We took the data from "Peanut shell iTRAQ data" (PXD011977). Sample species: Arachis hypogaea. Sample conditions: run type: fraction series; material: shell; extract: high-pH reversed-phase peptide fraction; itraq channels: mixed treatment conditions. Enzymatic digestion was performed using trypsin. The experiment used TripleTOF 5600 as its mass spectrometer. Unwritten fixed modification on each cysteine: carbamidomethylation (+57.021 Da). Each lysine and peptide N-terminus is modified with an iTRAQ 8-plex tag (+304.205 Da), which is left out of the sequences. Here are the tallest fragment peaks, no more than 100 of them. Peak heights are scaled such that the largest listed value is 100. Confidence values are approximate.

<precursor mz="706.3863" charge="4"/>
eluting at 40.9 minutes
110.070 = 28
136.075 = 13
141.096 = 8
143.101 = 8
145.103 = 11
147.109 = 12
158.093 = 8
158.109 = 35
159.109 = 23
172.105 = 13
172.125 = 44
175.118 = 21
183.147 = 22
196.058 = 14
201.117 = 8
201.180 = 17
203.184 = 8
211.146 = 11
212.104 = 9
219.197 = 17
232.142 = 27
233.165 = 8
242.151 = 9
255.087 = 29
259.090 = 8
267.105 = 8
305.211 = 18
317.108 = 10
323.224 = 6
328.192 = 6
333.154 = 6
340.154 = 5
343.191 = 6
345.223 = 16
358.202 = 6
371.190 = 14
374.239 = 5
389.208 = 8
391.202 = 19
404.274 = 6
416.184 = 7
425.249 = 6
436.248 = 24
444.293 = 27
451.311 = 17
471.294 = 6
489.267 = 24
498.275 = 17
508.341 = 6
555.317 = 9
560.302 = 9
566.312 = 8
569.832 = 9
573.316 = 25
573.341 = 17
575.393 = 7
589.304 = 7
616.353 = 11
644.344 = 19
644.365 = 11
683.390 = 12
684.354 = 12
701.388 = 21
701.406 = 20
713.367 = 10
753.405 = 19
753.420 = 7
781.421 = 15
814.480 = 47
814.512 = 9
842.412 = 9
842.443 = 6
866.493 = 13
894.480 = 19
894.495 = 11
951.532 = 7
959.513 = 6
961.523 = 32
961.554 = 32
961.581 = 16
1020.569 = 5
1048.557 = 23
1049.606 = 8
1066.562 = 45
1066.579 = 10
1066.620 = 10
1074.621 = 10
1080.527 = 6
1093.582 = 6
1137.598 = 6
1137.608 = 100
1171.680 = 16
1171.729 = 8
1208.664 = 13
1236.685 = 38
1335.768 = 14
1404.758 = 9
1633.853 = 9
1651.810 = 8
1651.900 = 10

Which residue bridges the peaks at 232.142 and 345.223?
The distance between the peaks is 113.081, which fits the residue mass of leucine or isoleucine (L/I), 113.084.

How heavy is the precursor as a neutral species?
Applying (m/z − 1.00728) × 4 yields 2821.516 Da.

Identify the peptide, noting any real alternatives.
MHAHLTAAVVSNDPLFLQEVIGR
Conf.: confident, 99%

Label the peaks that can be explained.
110.070 [imm(H)] | 158.093 [y1-NH3] | 175.118 [y1] | 211.146 [PL internal] | 232.142 [y2] | 242.151 [LQ internal] | 305.211 [whole tag] | 317.108 [SND internal] | 328.192 [y3-NH3] | 345.223 [y3] | 391.202 [b4^2] | 436.248 [b1] | 444.293 [y4] | 471.294 [PLFL internal] | 489.267 [b6-H2O^2] | 498.275 [b6^2] | 555.317 [y5-H2O] | 560.302 [b8-H2O^2] | 573.316 [b2] | 573.341 [y5] | 616.353 [a3] | 644.344 [b3] | 683.390 [y6-H2O] | 684.354 [y6-NH3] | 701.388 [y6] | 781.421 [b4] | 814.480 [y7] | 866.493 [a5] | 894.495 [b5] | 961.554 [y8] | 1048.557 [b7-H2O] | 1066.579 [b7] | 1074.621 [y9] | 1137.608 [b8] | 1171.680 [y10] | 1236.685 [b9] | 1335.768 [b10] | 1404.758 [b11-H2O] | 1633.853 [b13-H2O]

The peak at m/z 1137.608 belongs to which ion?
m/z 1137.608 is assigned as b8, that is, the first 8 residues (MHAHLTAA), charge 1+.

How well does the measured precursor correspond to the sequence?
From the calculated m/z, 706.3877, an error of -1.9 ppm follows.

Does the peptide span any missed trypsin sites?
None were missed.

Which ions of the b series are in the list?
b1, b2, b3, b4, b5, b6, b7, b8, b9 and b10.